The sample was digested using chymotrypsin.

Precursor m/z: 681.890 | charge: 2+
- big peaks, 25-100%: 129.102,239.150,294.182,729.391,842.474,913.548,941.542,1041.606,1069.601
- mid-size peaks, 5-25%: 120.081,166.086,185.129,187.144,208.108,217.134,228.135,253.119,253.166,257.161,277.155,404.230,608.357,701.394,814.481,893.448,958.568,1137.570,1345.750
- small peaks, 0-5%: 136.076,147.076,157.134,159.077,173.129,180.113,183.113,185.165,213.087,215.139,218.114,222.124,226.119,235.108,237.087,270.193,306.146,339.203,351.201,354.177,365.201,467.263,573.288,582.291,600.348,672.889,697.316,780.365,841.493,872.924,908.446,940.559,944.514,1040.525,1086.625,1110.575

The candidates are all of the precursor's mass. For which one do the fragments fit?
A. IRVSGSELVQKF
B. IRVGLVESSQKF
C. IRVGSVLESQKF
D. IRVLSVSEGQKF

Answer: A

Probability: 0.99
Fragment annotation:
mz,ion
120.081,imm(F)
166.086,y1
228.135,VQ internal
253.166,b2-NH3
257.161,QK internal
270.193,b2
277.155,y2-NH3
294.182,y2
365.201,b7++
404.230,y3-H2O
600.348,b6
672.889,p-H2O++
701.394,a7
729.391,b7
814.481,a8
842.474,b8
913.548,a9
941.542,b9
1041.606,a10
1069.601,b10